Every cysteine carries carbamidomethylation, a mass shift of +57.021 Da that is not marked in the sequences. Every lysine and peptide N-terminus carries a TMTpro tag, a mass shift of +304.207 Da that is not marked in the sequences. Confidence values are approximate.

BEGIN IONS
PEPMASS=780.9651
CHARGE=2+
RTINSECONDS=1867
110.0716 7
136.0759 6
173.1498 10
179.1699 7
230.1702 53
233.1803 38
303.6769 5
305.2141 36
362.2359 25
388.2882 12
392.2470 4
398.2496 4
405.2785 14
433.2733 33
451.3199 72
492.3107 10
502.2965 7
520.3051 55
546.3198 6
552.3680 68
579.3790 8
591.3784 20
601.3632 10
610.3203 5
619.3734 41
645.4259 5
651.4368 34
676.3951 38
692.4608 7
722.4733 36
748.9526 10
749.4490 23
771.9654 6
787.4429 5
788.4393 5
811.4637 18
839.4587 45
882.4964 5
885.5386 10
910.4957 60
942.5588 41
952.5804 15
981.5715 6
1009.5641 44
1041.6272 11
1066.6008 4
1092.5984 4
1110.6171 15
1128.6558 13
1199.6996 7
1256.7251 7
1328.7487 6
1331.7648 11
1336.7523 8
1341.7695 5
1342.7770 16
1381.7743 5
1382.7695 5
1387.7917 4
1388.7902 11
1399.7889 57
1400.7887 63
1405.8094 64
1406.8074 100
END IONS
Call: GASVGYAVTK [0.99]
Molecular formula: C58[13C]14H119N13[15N]4O20 | Theoretical neutral mass: 1559.9168 Da | Precursor error: -0.8 ppm | Explained intensity: 57% | Bond coverage: 9 of 9 | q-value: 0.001 | Neutral mass: 1559.916 Da | Cleavage: one end was not made by the enzyme
Peak identities: 451.3199 y_1, 552.3680 y_2, 910.4957 b_7, 520.3051 b_3, 839.4587 b_6, 1009.5641 b_8, 619.3734 b_4, 942.5588 y_6, 676.3951 b_5, 722.4733 y_4, 305.2141 tag ion, 651.4368 y_3, 433.2733 b_2, 362.2359 b_1, 591.3784 a_4, 811.4637 a_6, 1110.6171 b_9, 405.2785 a_2, 1128.6558 y_8, 1041.6272 y_7, 885.5386 y_5, 601.3632 b_4-H2O, 492.3107 a_3, 502.2965 b_3-H2O, 1199.6996 y_9, 771.9654 p-H2O++, 981.5715 a_8, 136.0759 imm(Y), 882.4964 a_7, 1092.5984 b_9-H2O

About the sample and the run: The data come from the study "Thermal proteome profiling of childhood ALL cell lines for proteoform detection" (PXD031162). The sample is from Homo sapiens. The sample: material: cells; health: childhood B cell precursor acute lymphoblastic leukemia; extract: soluble protein after heat treatment; fraction: 56. Proteins were subjected to digestion with trypsin. Note that the data were acquired on Q Exactive HF with HCD fragmentation.